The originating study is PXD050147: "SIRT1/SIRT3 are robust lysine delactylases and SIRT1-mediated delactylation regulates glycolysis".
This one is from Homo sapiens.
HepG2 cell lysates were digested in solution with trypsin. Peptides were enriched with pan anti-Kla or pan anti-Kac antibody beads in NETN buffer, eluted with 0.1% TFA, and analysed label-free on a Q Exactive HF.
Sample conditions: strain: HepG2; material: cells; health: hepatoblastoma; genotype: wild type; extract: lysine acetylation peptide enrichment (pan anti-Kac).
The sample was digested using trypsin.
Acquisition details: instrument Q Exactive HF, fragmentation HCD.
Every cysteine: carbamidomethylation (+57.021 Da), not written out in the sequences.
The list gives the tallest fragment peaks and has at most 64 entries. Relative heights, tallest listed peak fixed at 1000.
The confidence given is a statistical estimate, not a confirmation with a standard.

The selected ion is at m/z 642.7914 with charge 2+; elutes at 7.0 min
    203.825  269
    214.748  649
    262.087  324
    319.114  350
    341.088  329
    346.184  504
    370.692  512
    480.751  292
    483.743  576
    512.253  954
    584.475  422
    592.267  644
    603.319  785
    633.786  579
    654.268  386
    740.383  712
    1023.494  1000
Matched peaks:
| m/z | ion |
|---|---|
| 262.09 | b2 |
| 346.18 | y4 |
| 370.69 | y7++ |
| 483.74 | y9++ |
| 512.25 | y10++ |
| 592.27 | y11++ |
| 603.32 | y6 |
| 633.79 | p-H2O++ |
| 740.38 | y7 |
| 1023.49 | y10 |
Leading candidate: TCGPEHSK(+42.01)GGGR
Chance of being right: 99%
Competing matches: nothing close
Chemical formula: C50H81N19O19S
Error: +0.4 ppm
Matched intensity: 71%
Organism: Homo sapiens